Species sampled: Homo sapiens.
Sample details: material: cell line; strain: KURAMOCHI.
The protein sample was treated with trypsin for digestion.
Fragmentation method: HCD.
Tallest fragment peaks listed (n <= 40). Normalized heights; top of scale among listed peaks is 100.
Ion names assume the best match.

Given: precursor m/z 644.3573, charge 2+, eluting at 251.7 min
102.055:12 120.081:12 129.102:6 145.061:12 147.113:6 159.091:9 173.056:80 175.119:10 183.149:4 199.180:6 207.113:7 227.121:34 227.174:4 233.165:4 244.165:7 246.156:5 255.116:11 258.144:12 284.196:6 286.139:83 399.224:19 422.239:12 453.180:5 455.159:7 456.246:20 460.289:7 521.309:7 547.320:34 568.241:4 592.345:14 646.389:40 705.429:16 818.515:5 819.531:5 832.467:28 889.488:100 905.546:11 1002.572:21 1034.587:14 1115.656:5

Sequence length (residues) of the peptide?
11 residues long.

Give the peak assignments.
175.119 is y1, 246.156 is y2, 460.289 is y4, 547.320 is y5, 646.389 is y6, 832.467 is y7, 889.488 is y8, 1002.572 is y9, 1115.656 is y10, 173.056 is b1, 286.139 is b2, 399.224 is b3, 456.246 is b4, 145.061 is a1, 258.144 is a2, 199.180 is internal LL-CO, 227.174 is internal LL, 284.196 is internal LLG, 102.055 is immonium E, 159.091 is immonium W

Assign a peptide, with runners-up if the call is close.
[+43.0058]-ELLGWVSTLAR, high, 99%

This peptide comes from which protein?
Microtubule-actin cross-linking factor 1, isoforms 1/2/3/4/5 (MACF1, Q9UPN3), residues 1433 to 1443.